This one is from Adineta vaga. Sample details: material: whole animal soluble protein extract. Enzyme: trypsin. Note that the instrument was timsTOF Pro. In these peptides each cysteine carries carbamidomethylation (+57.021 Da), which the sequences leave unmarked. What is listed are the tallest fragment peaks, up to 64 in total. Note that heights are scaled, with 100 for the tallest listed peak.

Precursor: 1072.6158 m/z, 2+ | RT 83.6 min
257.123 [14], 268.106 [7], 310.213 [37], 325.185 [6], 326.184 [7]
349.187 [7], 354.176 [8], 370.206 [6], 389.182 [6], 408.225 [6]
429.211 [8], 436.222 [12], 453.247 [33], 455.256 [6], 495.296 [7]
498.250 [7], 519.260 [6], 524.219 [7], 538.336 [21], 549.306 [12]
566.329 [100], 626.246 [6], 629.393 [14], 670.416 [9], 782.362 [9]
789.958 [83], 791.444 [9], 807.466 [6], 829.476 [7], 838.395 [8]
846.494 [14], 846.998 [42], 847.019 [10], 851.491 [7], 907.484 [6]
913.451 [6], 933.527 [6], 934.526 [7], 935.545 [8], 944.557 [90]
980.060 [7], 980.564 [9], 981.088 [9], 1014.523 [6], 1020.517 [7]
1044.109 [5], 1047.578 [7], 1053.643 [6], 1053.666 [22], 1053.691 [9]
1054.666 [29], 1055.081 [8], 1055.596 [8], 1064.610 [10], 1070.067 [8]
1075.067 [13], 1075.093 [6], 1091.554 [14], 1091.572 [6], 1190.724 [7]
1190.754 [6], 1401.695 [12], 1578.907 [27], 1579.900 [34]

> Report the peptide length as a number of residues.
Peptide length = 19 residues.

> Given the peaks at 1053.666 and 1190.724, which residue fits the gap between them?
Measured gap 137.058 versus residue mass 137.059: a match to histidine (H).

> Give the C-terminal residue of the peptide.
R = arginine.

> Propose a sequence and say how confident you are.
NAAPVLPQYHPTLLLELVR 0.99

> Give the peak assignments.
566.329: b6 | 944.557: y16 2+ | 789.958: y13 2+ | 310.213: PVL internal | 1579.900: y13 isotope | 453.247: b5 | 1054.666: y9 isotope | 1578.907: y13 | 1053.666: y9 | 538.336: a6 | 257.123: b3 | 629.393: y5 | 846.494: y14 2+ | 436.222: b5-NH3 | 549.306: b6-NH3 | 791.444: b8 | 980.564: y17 2+ isotope | 354.176: b4 | 935.545: y16-H2O 2+ | 1190.724: y10 | 326.184: a4 | 980.060: y17 2+ | 1091.572: b10 | 389.182: PQY internal

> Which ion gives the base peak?
The signal at m/z 566.329 corresponds to b6, namely the first 6 residues (NAAPVL), charge 1+.

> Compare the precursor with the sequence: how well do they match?
That is an error of +0.8 ppm, since the calculated m/z is 1072.6150.

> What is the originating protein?
RAVE complex protein Rav1 C-terminal domain-containing protein (EDS130_LOCUS35295, A0A815K3V5, Adineta ricciae), residues 1236 to 1254; the same sequence is also encoded elsewhere (other genes: 11).

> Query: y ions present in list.
y5, y9, y10, y13, y14, y16 and y17.